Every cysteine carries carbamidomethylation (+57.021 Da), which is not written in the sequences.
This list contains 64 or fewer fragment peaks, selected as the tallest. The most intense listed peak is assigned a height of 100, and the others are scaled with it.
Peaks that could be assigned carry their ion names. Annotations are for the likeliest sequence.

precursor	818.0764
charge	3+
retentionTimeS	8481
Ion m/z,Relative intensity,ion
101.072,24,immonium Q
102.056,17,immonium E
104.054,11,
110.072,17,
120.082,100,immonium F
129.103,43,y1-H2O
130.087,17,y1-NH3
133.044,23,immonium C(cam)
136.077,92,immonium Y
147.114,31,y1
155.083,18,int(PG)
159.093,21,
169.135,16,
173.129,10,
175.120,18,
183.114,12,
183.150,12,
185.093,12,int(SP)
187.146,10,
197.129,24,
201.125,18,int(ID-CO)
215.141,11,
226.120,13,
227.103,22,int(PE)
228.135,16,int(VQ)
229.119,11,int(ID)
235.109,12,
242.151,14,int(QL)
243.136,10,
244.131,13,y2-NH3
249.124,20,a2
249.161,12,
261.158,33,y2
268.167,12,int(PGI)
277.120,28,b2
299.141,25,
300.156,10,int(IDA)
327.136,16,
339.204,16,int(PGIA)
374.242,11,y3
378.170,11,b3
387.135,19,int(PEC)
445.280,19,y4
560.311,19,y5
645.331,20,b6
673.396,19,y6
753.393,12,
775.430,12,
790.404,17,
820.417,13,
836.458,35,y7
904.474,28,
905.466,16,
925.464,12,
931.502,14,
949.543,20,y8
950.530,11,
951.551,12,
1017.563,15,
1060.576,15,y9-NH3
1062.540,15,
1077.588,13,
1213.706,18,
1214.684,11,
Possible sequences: {"FETPGIASSPECVQLYIDALNK": "confident, 99%"}
Mods: only the fixed ones | Formula: C109H170N26O36S | Precursor mass error: +3.3 ppm | Matched intensity: 62% | Cleavages seen: 11 of 21 | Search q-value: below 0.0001 | Protein match: I-AAA protease (YME1, A0A1D8PME0) | Neutral mass: 2451.207 Da

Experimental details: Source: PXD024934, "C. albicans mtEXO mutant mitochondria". The analysed material came from Candida albicans. Enzyme: trypsin. Instrument: LTQ Orbitrap Elite, HCD.